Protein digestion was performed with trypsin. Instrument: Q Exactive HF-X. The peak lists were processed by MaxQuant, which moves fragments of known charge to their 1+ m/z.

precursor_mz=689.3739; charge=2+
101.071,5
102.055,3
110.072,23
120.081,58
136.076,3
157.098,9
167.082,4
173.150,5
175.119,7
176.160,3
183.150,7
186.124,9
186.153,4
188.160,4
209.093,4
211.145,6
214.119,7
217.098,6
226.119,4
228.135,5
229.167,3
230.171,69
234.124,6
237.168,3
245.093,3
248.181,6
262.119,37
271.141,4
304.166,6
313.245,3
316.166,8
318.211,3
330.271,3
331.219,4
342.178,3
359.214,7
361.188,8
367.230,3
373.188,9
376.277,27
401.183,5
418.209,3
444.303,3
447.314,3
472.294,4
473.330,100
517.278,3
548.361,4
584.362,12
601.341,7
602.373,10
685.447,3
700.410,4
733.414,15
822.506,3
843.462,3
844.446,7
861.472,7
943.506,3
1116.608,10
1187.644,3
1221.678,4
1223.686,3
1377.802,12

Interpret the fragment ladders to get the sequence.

Given a precursor m/z of 689.3739 and a charge of 2+, the neutral mass equals 1376.733 Da.

y series, read from the C-terminus, beginning at water plus a proton (19.018):
y1 376.277: +357.259 = K(+229.16)
y2 473.330: +97.053 = P
y3 602.373: +129.043 = E
y4 733.414: +131.041 = M
y5 861.472: +128.058 = Q
Delta (MH+ - last y): 516.27 = a stretch that the mass alone does not identify

b ladder (N-terminus first), start = proton (1.007):
b? 157.098: +156.091 = possibly R, or G + V
b? 304.166: +147.068 = F
b? 418.209: +114.043 = N
b? 517.278: +99.069 = V

These singly charged ions give only part of the sequence: [156.091]FNVQMEPK(+229.16).

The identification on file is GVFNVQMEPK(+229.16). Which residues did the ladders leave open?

GV weighs 156.090, for the gap of 156.091.
The whole peptide comes to 1376.733 Da, against 1376.733 measured.

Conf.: secure
Fragment ions:
ion	m/z
y1	376.277
y2	473.330
y3	602.373
y4	733.414
y5	861.472
b2	157.098
b3	304.166
b4	418.209
b5	517.278
y3-H2O	584.362
y5-H2O	843.462
y5-NH3	844.446
y6-NH3	943.506
b4-NH3	401.183
internal NV-CO	186.124
internal NV	214.119
internal VQ	228.135
internal FN-CO	234.124
internal FN	262.119
internal NVQ	342.178
internal VFN	361.188
immonium Q	101.071
immonium E	102.055
immonium F	120.081
cleaved tag	230.171